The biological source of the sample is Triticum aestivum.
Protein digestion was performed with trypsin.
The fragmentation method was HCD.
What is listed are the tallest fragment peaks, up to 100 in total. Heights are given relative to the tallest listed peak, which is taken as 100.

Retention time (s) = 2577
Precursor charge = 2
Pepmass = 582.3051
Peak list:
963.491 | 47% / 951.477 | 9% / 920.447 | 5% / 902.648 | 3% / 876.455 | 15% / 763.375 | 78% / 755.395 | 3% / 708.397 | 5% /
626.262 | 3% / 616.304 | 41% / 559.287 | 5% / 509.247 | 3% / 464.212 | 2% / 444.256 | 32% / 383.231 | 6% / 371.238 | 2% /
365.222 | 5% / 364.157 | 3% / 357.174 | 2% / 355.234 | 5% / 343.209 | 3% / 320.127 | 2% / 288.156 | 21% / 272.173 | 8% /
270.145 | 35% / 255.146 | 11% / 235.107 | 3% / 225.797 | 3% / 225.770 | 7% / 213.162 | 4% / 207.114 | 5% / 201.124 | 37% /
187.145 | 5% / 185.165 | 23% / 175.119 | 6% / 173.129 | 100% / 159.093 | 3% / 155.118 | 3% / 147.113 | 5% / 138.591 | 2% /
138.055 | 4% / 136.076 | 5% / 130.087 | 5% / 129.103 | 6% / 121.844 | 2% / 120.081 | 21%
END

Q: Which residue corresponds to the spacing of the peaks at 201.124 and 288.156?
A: For a gap of 87.032, the match is serine (S), with residue mass 87.032.

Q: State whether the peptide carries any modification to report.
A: No, there is none to report.

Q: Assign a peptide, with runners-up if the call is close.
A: {"SLSIFGDTAPR": "high"}

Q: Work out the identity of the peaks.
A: 120.081: immonium F | 173.129: a2 | 175.119: y1 | 201.124: b2 | 255.146: y2-NH3 | 270.145: b3-H2O | 272.173: y2 | 288.156: b3 | 320.127: internal FGD | 343.209: y3 | 383.231: b4-H2O | 444.256: y4 | 559.287: y5 | 616.304: y6 | 763.375: y7 | 876.455: y8 | 963.491: y9

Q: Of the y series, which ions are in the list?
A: y1, y2, y3, y4, y5, y6, y7, y8 and y9.

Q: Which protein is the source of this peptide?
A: Apoptosis inhibitor 5 (LOC123144510, A0A3B6QGX7), residues 237 to 247; number of other genes with the same peptide: 3.

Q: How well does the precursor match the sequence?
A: Since the calculated m/z is 582.3064, the error works out to -2.2 ppm.